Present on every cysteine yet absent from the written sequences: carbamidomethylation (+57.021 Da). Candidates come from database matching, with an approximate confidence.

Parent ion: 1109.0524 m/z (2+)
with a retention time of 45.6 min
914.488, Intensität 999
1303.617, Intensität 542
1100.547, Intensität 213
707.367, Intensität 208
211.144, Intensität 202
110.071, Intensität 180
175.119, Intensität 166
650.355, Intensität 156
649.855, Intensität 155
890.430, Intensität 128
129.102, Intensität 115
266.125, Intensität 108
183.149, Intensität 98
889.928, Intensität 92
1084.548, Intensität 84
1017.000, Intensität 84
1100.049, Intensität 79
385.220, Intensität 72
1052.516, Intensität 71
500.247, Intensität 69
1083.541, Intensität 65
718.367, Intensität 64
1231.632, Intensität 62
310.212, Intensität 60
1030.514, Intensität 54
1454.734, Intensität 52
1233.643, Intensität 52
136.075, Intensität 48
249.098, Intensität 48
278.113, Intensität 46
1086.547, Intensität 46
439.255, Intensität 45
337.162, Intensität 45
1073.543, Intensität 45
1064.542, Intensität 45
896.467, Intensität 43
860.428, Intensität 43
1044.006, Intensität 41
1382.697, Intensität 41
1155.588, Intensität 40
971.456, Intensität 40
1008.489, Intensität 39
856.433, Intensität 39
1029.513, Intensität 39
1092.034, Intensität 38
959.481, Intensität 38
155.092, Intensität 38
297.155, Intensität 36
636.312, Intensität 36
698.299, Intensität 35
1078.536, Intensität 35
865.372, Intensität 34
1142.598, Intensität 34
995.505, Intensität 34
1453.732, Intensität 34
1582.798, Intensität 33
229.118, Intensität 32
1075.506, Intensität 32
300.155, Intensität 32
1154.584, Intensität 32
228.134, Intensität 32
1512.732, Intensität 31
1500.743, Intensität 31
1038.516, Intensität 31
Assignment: (+26.02)-IAVESYDDRIDPVGACVGVR
Probability: 85%
Not ruled out: none of these 15%
Calculated mass: 2216.0896 Da | Error: +0.3 ppm | Explained intensity: 64% | Cleavages seen: 10 of 19 | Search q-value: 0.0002 | From protein: Transcription termination/antitermination protein NusA (nusA, A0A0H5AZ70) | Location: 245-264 | Organism: Prevotella intermedia | Observed mass: 2216.090 Da
Peak assignments:
914.488, Intensität 999 [y9]
1303.617, Intensität 542 [b11]
1100.547, Intensität 213 [prec-NH3^2]
707.367, Intensität 208 [y13^2]
211.144, Intensität 202 [b2]
110.071, Intensität 180 [?]
175.119, Intensität 166 [y1]
650.355, Intensität 156 [y12^2 13C]
649.855, Intensität 155 [y12^2]
890.430, Intensität 128 [y16^2 13C]
129.102, Intensität 115 [?]
266.125, Intensität 108 [?]
183.149, Intensität 98 [a2]
889.928, Intensität 92 [y16^2]
1084.548, Intensität 84 [?]
1017.000, Intensität 84 [?]
1100.049, Intensität 79 [prec-H2O^2]
385.220, Intensität 72 [int DRI]
1052.516, Intensität 71 [?]
500.247, Intensität 69 [int DDRI]
1083.541, Intensität 65 [?]
718.367, Intensität 64 [y7]
1231.632, Intensität 62 [?]
310.212, Intensität 60 [b3]
1030.514, Intensität 54 [?]
1454.734, Intensität 52 [?]
1233.643, Intensität 52 [?]
136.075, Intensität 48 [imm Y]
249.098, Intensität 48 [?]
278.113, Intensität 46 [?]
1086.547, Intensität 46 [?]
439.255, Intensität 45 [b4]
337.162, Intensität 45 [?]
1073.543, Intensität 45 [?]
1064.542, Intensität 45 [?]
896.467, Intensität 43 [?]
860.428, Intensität 43 [?]
1044.006, Intensität 41 [?]
1382.697, Intensität 41 [?]
1155.588, Intensität 40 [?]
971.456, Intensität 40 [?]
1008.489, Intensität 39 [?]
856.433, Intensität 39 [?]
1029.513, Intensität 39 [y10]
1092.034, Intensität 38 [?]
959.481, Intensität 38 [?]
155.092, Intensität 38 [?]
297.155, Intensität 36 [?]
636.312, Intensität 36 [?]
698.299, Intensität 35 [?]
1078.536, Intensität 35 [?]
865.372, Intensität 34 [?]
1142.598, Intensität 34 [y11]
995.505, Intensität 34 [?]
1453.732, Intensität 34 [?]
1582.798, Intensität 33 [?]
229.118, Intensität 32 [int VE]
1075.506, Intensität 32 [b9]
300.155, Intensität 32 [int AVE]
1154.584, Intensität 32 [?]
228.134, Intensität 32 [int VGA]
1512.732, Intensität 31 [?]
1500.743, Intensität 31 [?]
1038.516, Intensität 31 [?]

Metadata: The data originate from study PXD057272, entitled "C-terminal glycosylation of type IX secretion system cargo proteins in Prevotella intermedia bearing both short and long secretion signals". Sample organism: Prevotella intermedia ATCC 25611 = DSM 20706. Protein cleavage by trypsin. The experiment used Orbitrap Fusion Lumos as its mass spectrometer.